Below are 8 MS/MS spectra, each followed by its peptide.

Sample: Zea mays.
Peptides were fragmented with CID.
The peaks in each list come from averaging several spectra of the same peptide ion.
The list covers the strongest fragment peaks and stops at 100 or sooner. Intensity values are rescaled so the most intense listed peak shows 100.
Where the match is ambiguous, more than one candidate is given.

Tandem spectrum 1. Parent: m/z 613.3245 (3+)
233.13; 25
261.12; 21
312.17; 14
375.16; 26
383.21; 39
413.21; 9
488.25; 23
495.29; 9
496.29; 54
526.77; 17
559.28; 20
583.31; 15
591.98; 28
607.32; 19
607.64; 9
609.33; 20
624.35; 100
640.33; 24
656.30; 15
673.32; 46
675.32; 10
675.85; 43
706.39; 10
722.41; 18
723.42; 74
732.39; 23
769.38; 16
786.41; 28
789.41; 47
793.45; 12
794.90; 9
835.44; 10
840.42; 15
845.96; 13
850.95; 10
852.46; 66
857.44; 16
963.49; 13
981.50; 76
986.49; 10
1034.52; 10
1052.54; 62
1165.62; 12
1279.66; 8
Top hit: M(ox)LNLANLAEEVQIAHR
Conf.: 0.99
Next best: none close
Order not shown by the fragments: H15-R16
Annotation:
m/z 624.35: y5+
m/z 981.50: y8+
m/z 723.42: y6+
m/z 852.46: y7+
m/z 1052.54: y9+
m/z 496.29: y4+
m/z 789.41: y14++
m/z 673.32: b6+
m/z 675.85: y12++
m/z 383.21: y3+
m/z 786.41: b7+
m/z 591.98: prec-CH4SO+++
m/z 375.16: b3+
m/z 233.13: a2+
m/z 640.33: y11++
m/z 732.39: y13++
m/z 488.25: b4+
m/z 261.12: b2+
m/z 559.28: b5+
m/z 609.33: b6-CH4SO+
m/z 722.41: b7-CH4SO+
m/z 526.77: y9++
m/z 769.38: b7-NH3+
m/z 857.44: b8+
m/z 583.31: y10++
m/z 840.42: b8-NH3+
m/z 656.30: b6-NH3+
m/z 312.17: y2+
m/z 845.96: y15++
m/z 963.49: y8-H2O+
m/z 793.45: b8-CH4SO+
m/z 1165.62: y10+
m/z 986.49: b9+
m/z 1034.52: y9-H2O+
m/z 835.44: y7-NH3+
m/z 706.39: y6-NH3+
m/z 607.64: prec-NH3+++
m/z 413.21: int(NLAN)
m/z 495.29: b5-CH4SO+
m/z 1279.66: y11+

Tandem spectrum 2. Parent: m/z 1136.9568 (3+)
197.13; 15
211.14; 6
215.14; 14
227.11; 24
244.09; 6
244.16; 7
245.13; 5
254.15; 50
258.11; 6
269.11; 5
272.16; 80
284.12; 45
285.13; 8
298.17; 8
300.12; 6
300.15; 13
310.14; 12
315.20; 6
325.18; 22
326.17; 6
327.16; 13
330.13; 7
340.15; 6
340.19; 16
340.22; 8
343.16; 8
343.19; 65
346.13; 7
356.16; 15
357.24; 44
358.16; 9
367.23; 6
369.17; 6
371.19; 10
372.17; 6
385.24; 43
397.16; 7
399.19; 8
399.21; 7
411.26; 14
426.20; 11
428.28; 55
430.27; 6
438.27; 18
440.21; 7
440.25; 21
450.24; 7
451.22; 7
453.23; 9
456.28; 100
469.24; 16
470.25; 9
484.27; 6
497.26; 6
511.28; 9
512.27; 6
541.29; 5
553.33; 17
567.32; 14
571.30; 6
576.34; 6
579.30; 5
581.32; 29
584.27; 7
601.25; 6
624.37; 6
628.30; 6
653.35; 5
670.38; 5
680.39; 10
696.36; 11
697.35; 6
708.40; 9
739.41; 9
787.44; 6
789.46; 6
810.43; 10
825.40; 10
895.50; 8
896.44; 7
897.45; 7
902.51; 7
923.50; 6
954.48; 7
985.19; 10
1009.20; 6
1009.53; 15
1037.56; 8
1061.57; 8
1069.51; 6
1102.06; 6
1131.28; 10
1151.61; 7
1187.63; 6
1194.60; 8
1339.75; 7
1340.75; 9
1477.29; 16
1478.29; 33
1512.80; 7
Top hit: LTGLAPADAILVASSILHMLNLANLAEEVQIAH
Conf.: 0.99
Next best: none close
Order not shown by the fragments: L1-T2, D8-A9, L11-A13, S14-L22, A23-N24, V29-Q30, A32-H33
Annotation:
m/z 456.28: b5+
m/z 272.16: b3+
m/z 343.19: int(TGLA)
m/z 428.28: a5+
m/z 254.15: b3-H2O+
m/z 284.12: int(PAD)
m/z 357.24: a4+
m/z 385.24: b4+
m/z 581.32: int(PADAIL)
m/z 227.11: y2+
m/z 438.27: b5-H2O+
m/z 553.33: b6+
m/z 340.19: y3+
m/z 1477.29: y28++
m/z 1009.53: y9+
m/z 197.13: b2-H2O+
m/z 215.14: b2+
m/z 567.32: y5+
m/z 300.15: int(DAI)
m/z 696.36: y6+
m/z 825.40: y7+
m/z 371.19: int(ADAI)
m/z 810.43: b9+
m/z 1131.28: prec-NH3+++
m/z 358.16: int(EEV)
m/z 470.25: int(EVQI)
m/z 285.13: int(PAD) 13C
m/z 1194.60: y11+
m/z 897.45: y8+ 13C
m/z 451.22: y4-NH3+
m/z 244.16: a3+
m/z 1512.80: y29++
m/z 440.21: y8-NH3++
m/z 330.13: int(AEE)
m/z 450.24: y4-H2O+
m/z 896.44: y8+
m/z 340.15: int(EEV-H2O)
m/z 1102.06: y20++
m/z 923.50: b10+
m/z 624.37: b7+
m/z 258.11: int(ADA)
m/z 367.23: b4-H2O+
m/z 245.13: int(ML)

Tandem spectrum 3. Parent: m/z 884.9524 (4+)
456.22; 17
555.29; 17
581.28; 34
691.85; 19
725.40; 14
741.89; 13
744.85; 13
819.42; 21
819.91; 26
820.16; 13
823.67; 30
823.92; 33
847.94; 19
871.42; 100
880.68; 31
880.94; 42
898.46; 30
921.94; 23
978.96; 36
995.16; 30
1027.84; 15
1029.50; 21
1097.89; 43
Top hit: MNPLVSVLHLYDVVNTPGVTADVSHMDTSAVVR
Conf.: 0.90
Next best: none close
Order not shown by the fragments: M1-N2, P3-L4, S6-D12, P17-V19, T20-R33
Annotation:
m/z 871.42: y17++
m/z 1097.89: y31+++
m/z 880.94: prec-NH3++++ 13C
m/z 978.96: y19++
m/z 581.28: y17+++
m/z 823.92: y31++++ 13C
m/z 880.68: prec-NH3++++
m/z 823.67: y31++++
m/z 898.46: b16++
m/z 921.94: y18++
m/z 691.85: b12++
m/z 847.94: b15++
m/z 555.29: b5+
m/z 456.22: b4+
m/z 1027.84: y29+++
m/z 744.85: y14++

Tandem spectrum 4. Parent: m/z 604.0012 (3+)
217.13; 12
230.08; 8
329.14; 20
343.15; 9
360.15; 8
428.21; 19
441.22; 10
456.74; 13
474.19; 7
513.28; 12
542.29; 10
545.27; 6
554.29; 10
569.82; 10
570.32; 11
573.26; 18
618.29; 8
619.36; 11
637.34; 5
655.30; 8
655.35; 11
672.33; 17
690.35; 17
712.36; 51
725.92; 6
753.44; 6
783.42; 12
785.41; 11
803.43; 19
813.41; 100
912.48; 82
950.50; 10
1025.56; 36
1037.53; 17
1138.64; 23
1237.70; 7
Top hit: MIDNVVLIVTGTLHER
Conf.: 0.99
Next best: none close
Order not shown by the fragments: M1-I2, G11-T12, H14-R16
Annotation:
m/z 813.41: y7+
m/z 912.48: y8+
m/z 712.36: y6+
m/z 1025.56: y9+
m/z 1138.64: y10+
m/z 329.14: int(DNV)
m/z 428.21: int(DNVV)
m/z 573.26: b5+
m/z 672.33: b6+
m/z 456.74: y8++
m/z 513.28: y9++
m/z 217.13: a2+
m/z 783.42: y14++
m/z 619.36: y11++
m/z 570.32: y10++ 13C
m/z 785.41: b7+
m/z 554.29: y4+
m/z 441.22: y3+
m/z 569.82: y10++
m/z 343.15: int(IDN)
m/z 655.30: b6-NH3+
m/z 360.15: b3+
m/z 230.08: int(DN)
m/z 474.19: b4+
m/z 1237.70: y11+
m/z 545.27: a5+
m/z 725.92: y13++

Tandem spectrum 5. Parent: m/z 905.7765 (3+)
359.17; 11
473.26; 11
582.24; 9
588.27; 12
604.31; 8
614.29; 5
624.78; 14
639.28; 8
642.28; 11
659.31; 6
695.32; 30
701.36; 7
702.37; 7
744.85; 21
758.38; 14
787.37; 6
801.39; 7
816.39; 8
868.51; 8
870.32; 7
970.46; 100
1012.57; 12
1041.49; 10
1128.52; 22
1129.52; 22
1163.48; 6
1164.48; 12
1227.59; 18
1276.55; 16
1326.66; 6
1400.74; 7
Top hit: NMITGAAQM(ox)DGGILVVSAPDGPMPQTK
Conf.: 0.99
Next best: none close
Order not shown by the fragments: N1-I3, T4-A6, M9-G12, P19-D20, P24-K27
Annotation:
m/z 970.46: y9+
m/z 1129.52: y11+ 13C
m/z 1128.52: y11+
m/z 1227.59: y12+
m/z 1276.55: b13+
m/z 758.38: y7+
m/z 588.27: b6+
m/z 359.17: b3+
m/z 642.28: b7-NH3+
m/z 473.26: y4+
m/z 1041.49: y10+
m/z 604.31: y5+
m/z 701.36: y6+
m/z 659.31: b7+
m/z 787.37: b8+
m/z 1163.48: b12+
m/z 1326.66: y13+
m/z 614.29: y12++

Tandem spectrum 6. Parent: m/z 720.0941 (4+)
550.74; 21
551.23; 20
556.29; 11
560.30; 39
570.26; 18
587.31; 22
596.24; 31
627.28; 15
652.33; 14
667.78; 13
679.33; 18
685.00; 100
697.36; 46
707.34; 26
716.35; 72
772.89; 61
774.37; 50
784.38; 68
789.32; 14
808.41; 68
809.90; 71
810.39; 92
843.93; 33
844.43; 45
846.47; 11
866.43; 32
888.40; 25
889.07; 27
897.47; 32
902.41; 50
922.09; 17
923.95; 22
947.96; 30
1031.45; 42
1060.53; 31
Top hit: LTSMHGFQEC(cam)AALEELYLSHN(deam)GIQK
Conf.: 0.90
Next best: LTSMHGFQEC(cam)AALEELYLSHNGIQ(deam)K 0.10
Order not shown by the fragments: S3-H5, F7-Q8, N21-K25
Annotation (first sequence):
m/z 716.35: y12++
m/z 808.41: y14++
m/z 784.38: y7+
m/z 772.89: y13++
m/z 902.41: b8+
m/z 697.36: y6+
m/z 844.43: y15++ 13C
m/z 1031.45: b9+
m/z 560.30: y5+
m/z 843.93: y15++
m/z 897.47: y8+
m/z 596.24: b10++
m/z 1060.53: y9+
m/z 707.34: y12-H2O++
m/z 888.40: y23+++
m/z 587.31: y10++
m/z 923.95: y16++
m/z 570.26: b5+
m/z 922.09: y24+++
m/z 627.28: b6+

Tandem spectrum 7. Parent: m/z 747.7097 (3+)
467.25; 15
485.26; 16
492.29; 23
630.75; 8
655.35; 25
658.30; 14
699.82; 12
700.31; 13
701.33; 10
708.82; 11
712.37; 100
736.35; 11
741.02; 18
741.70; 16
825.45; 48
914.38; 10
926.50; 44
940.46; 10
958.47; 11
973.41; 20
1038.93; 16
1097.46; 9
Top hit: LGNSISEGTVNNETLGYFIGR
Conf.: 0.90
Next best: none close
Order not shown by the fragments: L1-I5, S6-E7, G8-V10, N11-E13, F18-R21
Annotation:
m/z 712.37: y6+
m/z 825.45: y7+
m/z 926.50: y8+
m/z 655.35: y5+
m/z 492.29: y4+
m/z 485.26: b5+
m/z 741.70: prec-H2O+++
m/z 467.25: b5-H2O+
m/z 958.47: b10+
m/z 940.46: b10-H2O+
m/z 701.33: b7+

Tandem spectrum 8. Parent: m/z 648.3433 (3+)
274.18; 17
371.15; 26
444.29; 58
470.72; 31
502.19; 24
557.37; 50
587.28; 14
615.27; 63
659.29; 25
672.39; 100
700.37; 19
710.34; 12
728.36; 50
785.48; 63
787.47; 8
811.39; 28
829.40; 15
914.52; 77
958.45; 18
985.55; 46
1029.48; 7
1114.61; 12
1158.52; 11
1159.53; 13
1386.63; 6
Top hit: PSADMLLTEAELDLGLVR
Conf.: 0.99
Next best: none close
Order not shown by the fragments: P1-D4, G15-L16, V17-R18
Annotation:
m/z 672.39: y6+
m/z 914.52: y8+
m/z 785.48: y7+
m/z 615.27: b6+
m/z 444.29: y4+
m/z 557.37: y5+
m/z 728.36: b7+
m/z 985.55: y9+
m/z 811.39: b8-H2O+
m/z 371.15: b4+
m/z 502.19: b5+
m/z 700.37: a7+
m/z 958.45: b9+
m/z 274.18: y2+
m/z 829.40: b8+
m/z 587.28: a6+
m/z 1159.53: b11+ 13C
m/z 1114.61: y10+
m/z 710.34: b7-H2O+
m/z 1158.52: b11+
m/z 1029.48: b10+
m/z 1386.63: b13+